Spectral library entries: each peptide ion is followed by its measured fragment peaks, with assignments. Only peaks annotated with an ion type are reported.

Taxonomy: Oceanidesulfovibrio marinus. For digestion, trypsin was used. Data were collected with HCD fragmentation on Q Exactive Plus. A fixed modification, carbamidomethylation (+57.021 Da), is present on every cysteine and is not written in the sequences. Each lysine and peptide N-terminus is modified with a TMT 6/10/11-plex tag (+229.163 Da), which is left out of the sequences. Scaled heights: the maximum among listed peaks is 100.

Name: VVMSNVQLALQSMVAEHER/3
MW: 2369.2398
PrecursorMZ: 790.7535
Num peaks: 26
101.07 26 Imm-Q
175.12 16 y1
185.13 10 int(LA)
228.13 13 int(VQ)
230.17 11 whole tag
242.15 18 int(QL)
313.19 10 int(QLA)
428.31 16 b2
441.22 23 y3
559.35 26 b3
570.26 10 y4
641.30 32 y5
646.38 14 b4
740.37 28 y6
760.42 100 b5
859.49 48 b6
871.41 25 y7
958.44 61 y8
987.55 48 b7
1069.48 12 y9-NH3
1086.50 47 y9
1100.63 13 b8
1171.67 18 b9
1199.58 35 y10
1270.62 28 y11
1383.70 11 y12
Confidence: high, 99%

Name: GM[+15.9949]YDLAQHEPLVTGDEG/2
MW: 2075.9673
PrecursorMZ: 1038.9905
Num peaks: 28
110.07 25 Imm-H
183.15 12 int(PL-CO)
211.14 33 int(PL)
230.17 14 whole tag
310.21 19 int(PLV)
403.14 10 int(TGDE)
411.26 14 int(PLVT)
478.18 29 y5
577.24 10 y6
581.28 23 b8^2
583.31 21 int(PLVTGD)
645.80 100 b9^2
648.32 25 b4-CH4SO
694.33 29 b10^2
750.87 48 b11^2
787.38 80 y8
800.40 30 b12^2
841.92 15 b13-H2O^2
896.44 18 b6
936.95 12 b15^2
960.50 22 b7-CH4SO
1024.49 31 b7
1029.99 10 precursor-H2O^2
1030.49 15 precursor-H2O^2 iso1
1097.56 16 b8-CH4SO
1161.55 17 b8
1226.60 39 b9-CH4SO
1290.60 41 b9
Confidence: high, 98%